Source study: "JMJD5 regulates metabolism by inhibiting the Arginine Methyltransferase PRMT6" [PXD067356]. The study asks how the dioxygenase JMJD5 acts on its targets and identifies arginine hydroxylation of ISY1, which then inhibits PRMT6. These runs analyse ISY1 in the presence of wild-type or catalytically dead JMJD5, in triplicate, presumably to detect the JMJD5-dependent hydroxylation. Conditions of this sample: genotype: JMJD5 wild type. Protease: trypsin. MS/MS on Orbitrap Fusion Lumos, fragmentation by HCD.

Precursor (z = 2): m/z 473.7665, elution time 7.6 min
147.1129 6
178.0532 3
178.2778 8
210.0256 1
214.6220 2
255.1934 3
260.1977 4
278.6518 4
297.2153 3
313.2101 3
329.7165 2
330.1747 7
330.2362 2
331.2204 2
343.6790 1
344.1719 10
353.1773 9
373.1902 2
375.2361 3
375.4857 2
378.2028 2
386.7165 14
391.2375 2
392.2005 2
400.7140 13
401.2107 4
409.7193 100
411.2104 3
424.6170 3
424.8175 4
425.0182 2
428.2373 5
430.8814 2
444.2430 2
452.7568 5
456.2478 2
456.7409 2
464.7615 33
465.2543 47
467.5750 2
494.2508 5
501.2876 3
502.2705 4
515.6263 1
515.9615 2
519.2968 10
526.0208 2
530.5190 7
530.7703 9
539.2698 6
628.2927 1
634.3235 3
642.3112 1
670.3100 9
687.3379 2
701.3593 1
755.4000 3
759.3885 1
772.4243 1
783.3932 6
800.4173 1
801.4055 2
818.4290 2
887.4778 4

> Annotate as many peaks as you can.
y1 +K	147.11
y2 +I	260.20
y3 +M	391.24
y4 +Q	519.30
y5 +D	634.32
b2 +RR	313.21
b3 +D	428.24
b4 2+ +Q	278.65
b5 +M	687.34
b5 2+	344.17
b6 +I	800.42
b6 2+	400.71
y4-H2O	501.29
y4-NH3	502.27
b3-NH3	411.21
b4-NH3	539.27
b5-NH3	670.31
b6-NH3	783.39
b6-NH3 2+	392.20
a6	772.42
parent-H2O 2+	464.76
parent-NH3 2+	465.25
QMI internal	373.19

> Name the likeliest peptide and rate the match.
RRDQMIK
Assignment confidence: 99%

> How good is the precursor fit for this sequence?
The theoretical value, m/z 473.7662, yields a relative error of +0.7 ppm.

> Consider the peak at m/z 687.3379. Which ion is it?
m/z: 687.3379 | Ion: b5 | Description: the first 5 residues (RRDQM), charge 1+